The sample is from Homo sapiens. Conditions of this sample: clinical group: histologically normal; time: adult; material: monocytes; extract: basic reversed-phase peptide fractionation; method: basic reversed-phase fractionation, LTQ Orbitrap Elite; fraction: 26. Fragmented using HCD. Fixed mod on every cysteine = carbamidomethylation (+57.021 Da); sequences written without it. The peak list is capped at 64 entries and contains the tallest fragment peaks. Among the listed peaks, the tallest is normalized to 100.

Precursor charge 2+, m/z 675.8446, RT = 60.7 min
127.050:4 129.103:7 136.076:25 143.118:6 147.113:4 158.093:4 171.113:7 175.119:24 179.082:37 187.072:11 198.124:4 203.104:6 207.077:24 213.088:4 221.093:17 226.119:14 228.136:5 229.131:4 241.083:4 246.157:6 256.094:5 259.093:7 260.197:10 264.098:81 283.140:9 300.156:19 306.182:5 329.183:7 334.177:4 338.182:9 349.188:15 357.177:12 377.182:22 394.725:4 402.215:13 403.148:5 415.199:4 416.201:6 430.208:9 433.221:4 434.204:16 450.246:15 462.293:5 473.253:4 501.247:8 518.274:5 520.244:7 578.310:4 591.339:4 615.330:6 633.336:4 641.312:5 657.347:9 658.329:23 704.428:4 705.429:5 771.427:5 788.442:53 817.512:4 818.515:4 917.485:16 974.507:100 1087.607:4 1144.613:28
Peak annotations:
175.119 → y1
246.157 → y2
450.246 → y4
578.310 → y5
338.182 → y6²⁺
788.442 → y7
394.725 → y7²⁺
917.485 → y8
974.507 → y9
1144.613 → y11
207.077 → b1
264.098 → b2
377.182 → b3
434.204 → b4
158.093 → y1-NH3
229.131 → y2-NH3
433.221 → y4-NH3
179.082 → a1
349.188 → a3
143.118 → internal GL-CO
171.113 → internal GL
187.072 → internal GE
198.124 → internal PQ-CO
226.119 → internal PQ
228.136 → internal GLG
283.140 → internal PQG
300.156 → internal LGE
357.177 → internal GLGE
430.208 → internal PQGF
501.247 → internal PQGFA
136.076 → immonium Y
Peptide: [+43.0058]-YGLGELPQGFAR
Certainty: 0.99
PTMs: carbamylation on the N-terminus; Formula: C61H91N17O18; Intensity explained: 74%; Observed mass: 1349.675 Da